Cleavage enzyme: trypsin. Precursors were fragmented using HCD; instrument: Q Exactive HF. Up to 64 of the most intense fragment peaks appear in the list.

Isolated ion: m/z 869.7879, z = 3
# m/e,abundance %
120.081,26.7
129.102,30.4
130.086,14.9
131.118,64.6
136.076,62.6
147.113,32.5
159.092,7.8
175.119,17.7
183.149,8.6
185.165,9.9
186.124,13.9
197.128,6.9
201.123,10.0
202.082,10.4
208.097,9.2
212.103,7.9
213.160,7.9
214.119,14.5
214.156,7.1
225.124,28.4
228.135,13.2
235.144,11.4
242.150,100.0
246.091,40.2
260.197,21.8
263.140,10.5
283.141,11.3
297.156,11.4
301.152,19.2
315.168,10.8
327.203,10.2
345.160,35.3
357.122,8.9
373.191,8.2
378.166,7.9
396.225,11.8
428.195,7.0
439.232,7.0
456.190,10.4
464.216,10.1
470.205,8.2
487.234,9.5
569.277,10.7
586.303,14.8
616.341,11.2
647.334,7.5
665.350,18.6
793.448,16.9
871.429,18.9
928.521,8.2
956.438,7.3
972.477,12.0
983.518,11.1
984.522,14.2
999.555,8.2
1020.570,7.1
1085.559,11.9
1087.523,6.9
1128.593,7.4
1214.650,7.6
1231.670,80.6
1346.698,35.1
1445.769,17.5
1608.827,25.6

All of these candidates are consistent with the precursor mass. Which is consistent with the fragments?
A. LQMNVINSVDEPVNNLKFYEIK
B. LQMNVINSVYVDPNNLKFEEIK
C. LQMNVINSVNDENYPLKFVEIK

Candidate B: LQMNVINSVYVDPNNLKFEEIK.

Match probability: 0.99
Interpreted peaks: 120.081 is imm F; 129.102 is y1-H2O; 130.086 is y1-NH3; 136.076 is imm Y; 147.113 is y1; 185.165 is VI-CO internal; 186.124 is NV-CO internal; 202.082 is NS internal; 212.103 is PN internal; 213.160 is VI internal; 214.119 is NV internal; 214.156 is a2; 225.124 is b2-NH3; 228.135 is IN internal; 235.144 is VY-CO internal; 242.150 is b2; 246.091 is MN internal; 260.197 is y2; 263.140 is VY internal; 283.141 is NSV-H2O internal; 297.156 is INS-H2O internal; 301.152 is NSV internal; 315.168 is INS internal; 327.203 is NVI internal; 345.160 is MNV internal; 373.191 is b3; 378.166 is YVD internal; 439.232 is PNNL internal; 464.216 is NSVY internal; 470.205 is b4-NH3; 487.234 is b4; 569.277 is b5-NH3; 586.303 is b5; 616.341 is y10++; 647.334 is y5-H2O; 665.350 is y5; 793.448 is y6; 1020.570 is y8; 1214.650 is y10-NH3; 1231.670 is y10; 1346.698 is y11; 1445.769 is y12; 1608.827 is y13